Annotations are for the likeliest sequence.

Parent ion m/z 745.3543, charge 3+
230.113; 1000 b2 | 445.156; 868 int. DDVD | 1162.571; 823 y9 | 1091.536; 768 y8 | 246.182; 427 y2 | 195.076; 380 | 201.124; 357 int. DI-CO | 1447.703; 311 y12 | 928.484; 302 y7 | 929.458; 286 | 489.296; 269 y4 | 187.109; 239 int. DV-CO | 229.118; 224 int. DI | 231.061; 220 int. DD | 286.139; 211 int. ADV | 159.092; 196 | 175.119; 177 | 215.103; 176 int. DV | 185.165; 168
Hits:
  TQDDVDIADVAYYFEKDVK	0.90
Formula: C100H148N22O36; Calculated monoisotopic mass: 2233.0427 Da; Mass error: -0.7 ppm; Matched intensity: 84%; Order not fixed by the main ion series: T1-Q2, D3-I7, A8-V10, Y13-E15, K16-D17, V18-K19

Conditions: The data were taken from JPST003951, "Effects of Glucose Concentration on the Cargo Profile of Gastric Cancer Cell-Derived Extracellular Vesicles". The sample analysed here came from Mus musculus. The sample: strain: GAN-KP gastric cancer cells; material: extracellular vesicles from conditioned medium. Digestion was done with trypsin. Instrument | Q Exactive.